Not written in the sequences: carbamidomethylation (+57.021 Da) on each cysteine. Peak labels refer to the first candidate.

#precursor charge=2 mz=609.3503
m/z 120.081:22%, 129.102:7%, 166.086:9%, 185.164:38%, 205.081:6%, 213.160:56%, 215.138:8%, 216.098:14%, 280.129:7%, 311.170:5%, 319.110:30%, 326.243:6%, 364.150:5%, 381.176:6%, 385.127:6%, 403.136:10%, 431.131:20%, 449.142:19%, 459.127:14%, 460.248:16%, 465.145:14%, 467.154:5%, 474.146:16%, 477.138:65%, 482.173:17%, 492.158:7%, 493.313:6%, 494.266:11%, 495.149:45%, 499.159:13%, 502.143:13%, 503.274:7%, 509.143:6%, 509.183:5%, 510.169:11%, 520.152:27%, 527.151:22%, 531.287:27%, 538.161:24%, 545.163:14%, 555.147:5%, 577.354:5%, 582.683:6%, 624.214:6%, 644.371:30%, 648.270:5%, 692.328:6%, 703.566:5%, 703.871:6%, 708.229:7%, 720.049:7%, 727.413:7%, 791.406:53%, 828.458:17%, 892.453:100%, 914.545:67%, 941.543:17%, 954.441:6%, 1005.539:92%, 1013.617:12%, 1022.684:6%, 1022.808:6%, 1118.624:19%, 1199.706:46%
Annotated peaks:
  185.164 a(2)
  205.081 y(2)
  213.160 b(2)
  215.138 internal LT
  326.243 b(3)
  460.248 y(4)
  494.266 y(9)-H2O²⁺
  503.274 y(9)²⁺
  531.287 y(5)
  644.371 y(6)
  791.406 y(7)
  828.458 y(8)-CH4SO
  892.453 y(8)
  914.545 b(8)
  941.543 y(9)-CH4SO
  1005.539 y(9)
  1013.617 b(9)
  1118.624 y(10)
Best candidate: VLLTM[+15.9949]IARVAD
Reliability: secure
Modifications: oxidation on M5 | Formula: C53H96N14O16S | Calculated monoisotopic mass: 1216.6849 Da | Error: +0.9 ppm | Intensity explained: 49% | Backbone bonds with an ion: 9 of 10 | Taxon: Homo sapiens

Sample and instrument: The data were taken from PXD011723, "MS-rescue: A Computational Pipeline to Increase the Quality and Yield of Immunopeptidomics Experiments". Organism of origin: Homo sapiens. Detergent lysis, W6/32 anti-HLA class I immunoprecipitation, acid elution, reversed-phase prefractionation pooled into two fractions (odd/even), nano-UPLC-MS/MS on Orbitrap Fusion Lumos, unspecific cleavage, label-free. Sample conditions: strain: Jurkat; material: cells; health: T-cell acute lymphoblastic leukemia; treatment: lysis with sodium deoxycholate; dose: 0.25% (w/v); extract: HLA class I immunoprecipitation (W6/32); fraction: pooled odd fractions. The experiment did not involve protease digestion of the sample. Spectra from Orbitrap Fusion Lumos.